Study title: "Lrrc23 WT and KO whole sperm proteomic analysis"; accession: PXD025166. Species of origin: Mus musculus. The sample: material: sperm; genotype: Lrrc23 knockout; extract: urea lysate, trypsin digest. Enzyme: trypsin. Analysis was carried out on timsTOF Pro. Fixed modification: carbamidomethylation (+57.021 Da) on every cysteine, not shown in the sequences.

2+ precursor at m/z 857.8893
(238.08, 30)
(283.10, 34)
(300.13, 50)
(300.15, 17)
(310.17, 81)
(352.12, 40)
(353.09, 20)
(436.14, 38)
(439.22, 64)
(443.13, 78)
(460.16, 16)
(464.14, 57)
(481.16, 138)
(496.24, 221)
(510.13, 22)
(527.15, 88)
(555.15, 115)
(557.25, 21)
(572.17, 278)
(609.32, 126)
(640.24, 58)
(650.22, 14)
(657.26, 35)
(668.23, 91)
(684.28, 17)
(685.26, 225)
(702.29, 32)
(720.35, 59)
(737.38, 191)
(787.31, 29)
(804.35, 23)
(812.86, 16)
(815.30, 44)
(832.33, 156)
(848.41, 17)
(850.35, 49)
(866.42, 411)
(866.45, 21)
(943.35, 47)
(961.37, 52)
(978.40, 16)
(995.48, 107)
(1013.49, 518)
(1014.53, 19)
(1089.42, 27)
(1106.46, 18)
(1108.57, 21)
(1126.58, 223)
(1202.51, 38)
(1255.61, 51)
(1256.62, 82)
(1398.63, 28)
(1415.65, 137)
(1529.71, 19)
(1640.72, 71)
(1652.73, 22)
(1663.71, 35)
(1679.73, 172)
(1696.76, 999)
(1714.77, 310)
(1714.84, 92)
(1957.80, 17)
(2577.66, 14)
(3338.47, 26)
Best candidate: no reliable match